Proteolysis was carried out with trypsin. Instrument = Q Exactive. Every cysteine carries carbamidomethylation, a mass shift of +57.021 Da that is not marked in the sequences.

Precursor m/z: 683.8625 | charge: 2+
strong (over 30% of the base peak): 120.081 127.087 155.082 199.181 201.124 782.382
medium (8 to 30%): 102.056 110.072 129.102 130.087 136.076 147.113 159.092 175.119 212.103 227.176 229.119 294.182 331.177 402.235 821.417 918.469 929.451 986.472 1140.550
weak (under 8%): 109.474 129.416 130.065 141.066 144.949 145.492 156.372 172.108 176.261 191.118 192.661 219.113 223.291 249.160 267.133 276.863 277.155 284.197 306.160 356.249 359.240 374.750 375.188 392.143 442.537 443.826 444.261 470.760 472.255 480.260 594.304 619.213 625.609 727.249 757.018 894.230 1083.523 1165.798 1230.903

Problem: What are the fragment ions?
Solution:
y1 147.11
y2 294.18
y3 480.26
y4 594.30
y6 782.38
y7 929.45
y8 986.47
y9 1083.52
y10 1140.55
b2 227.18
b3 284.20
y1-H2O 129.10
y1-NH3 130.09
y2-NH3 277.16
a2 199.18
GP-CO internal 127.09
GP internal 155.08
GPG internal 212.10
imm(F) 120.08
imm(W) 159.09

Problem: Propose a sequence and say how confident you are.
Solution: LIGPGFSTNWFK 0.99